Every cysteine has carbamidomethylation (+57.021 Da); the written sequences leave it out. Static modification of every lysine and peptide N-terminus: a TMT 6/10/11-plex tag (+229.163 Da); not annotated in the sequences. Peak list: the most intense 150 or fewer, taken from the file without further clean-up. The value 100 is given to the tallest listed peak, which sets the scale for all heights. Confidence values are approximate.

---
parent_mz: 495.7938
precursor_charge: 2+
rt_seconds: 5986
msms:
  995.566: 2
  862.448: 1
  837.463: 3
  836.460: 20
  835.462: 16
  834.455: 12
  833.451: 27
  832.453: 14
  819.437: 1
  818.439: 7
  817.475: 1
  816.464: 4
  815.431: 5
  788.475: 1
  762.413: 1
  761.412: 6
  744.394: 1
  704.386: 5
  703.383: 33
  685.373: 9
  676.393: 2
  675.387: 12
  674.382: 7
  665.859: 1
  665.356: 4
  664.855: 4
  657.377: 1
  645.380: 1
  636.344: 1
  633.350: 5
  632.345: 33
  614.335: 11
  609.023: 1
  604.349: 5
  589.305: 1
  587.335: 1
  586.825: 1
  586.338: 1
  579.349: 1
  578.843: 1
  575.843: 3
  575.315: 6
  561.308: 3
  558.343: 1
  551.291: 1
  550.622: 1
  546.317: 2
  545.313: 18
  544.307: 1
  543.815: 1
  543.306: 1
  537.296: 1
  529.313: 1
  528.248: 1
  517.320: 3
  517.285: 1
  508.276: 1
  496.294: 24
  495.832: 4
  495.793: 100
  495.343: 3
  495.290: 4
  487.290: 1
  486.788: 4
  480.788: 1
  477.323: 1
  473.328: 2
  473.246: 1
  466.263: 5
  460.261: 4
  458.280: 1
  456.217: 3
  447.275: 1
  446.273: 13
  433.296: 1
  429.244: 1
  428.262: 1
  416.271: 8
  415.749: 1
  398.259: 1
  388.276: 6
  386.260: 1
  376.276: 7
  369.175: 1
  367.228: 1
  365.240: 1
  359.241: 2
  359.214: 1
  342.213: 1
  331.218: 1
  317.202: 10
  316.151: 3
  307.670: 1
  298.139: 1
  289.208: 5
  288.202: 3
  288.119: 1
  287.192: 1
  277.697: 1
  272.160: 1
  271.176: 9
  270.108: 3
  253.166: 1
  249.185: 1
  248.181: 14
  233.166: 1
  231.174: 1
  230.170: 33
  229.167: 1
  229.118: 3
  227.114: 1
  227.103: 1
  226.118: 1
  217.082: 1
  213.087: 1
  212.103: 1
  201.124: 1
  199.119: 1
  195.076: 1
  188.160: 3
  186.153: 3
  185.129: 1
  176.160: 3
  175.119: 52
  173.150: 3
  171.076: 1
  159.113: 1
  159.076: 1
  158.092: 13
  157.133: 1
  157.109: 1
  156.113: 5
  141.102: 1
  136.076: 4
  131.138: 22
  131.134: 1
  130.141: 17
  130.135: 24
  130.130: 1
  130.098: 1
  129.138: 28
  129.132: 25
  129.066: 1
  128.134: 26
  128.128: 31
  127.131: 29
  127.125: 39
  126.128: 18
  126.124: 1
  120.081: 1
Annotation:
175.119 y1
288.202 y2
359.241 y3
446.273 y4
575.315 y5
674.382 y6
317.202 b1
416.271 b2
545.313 b3
632.345 b4
703.383 b5
816.464 b6
157.109 y1-H2O
158.092 y1-NH3
271.176 y2-NH3
342.213 y3-NH3
428.262 y4-H2O
429.244 y4-NH3
398.259 b2-H2O
614.335 b4-H2O
685.373 b5-H2O
289.208 a1
388.276 a2
517.320 a3
604.349 a4
675.387 a5
788.475 a6
486.788 precursor-H2O++
495.793 precursor++
157.133 internal AL-CO
159.076 internal SA
185.129 internal AL
201.124 internal VE-CO
217.082 internal ES
229.118 internal VE
270.108 internal ESA-H2O
272.160 internal SAL
288.119 internal ESA
298.139 internal VES-H2O
316.151 internal VES
230.170 intact tag
126.124 reporter
126.128 reporter
127.125 reporter
127.131 reporter
128.128 reporter
128.134 reporter
129.132 reporter
129.138 reporter
130.130 reporter
130.135 reporter
130.141 reporter
131.134 reporter
131.138 reporter
231.174 intact tag iso1
447.275 y4 iso1
487.290 precursor-H2O++ iso1
496.294 precursor++ iso1
546.317 b3 iso1
633.350 b4 iso1
676.393 a5 iso1
704.386 b5 iso1
817.475 b6 iso1
Rank 1: SVESALR
Confidence: very strong
Mods: only the fixed ones; Precursor error: +2.2 ppm; Explained intensity: 75%; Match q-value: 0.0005; Protein match: Rho-associated protein kinase 2 (ROCK2, O75116); Position in protein: 493-499; Order not shown by the fragments: none

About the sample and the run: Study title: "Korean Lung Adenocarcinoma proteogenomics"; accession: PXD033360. Sample: Homo sapiens. Sample conditions: material: lung tissue; clinical group: never-smoker lung adenocarcinoma without EGFR or ALK alteration; extract: tryptic peptides, high-pH reversed-phase fraction, global proteome; fraction: 8. The protease here was trypsin. For these measurements the instrument was Q Exactive and fragmentation was done by HCD.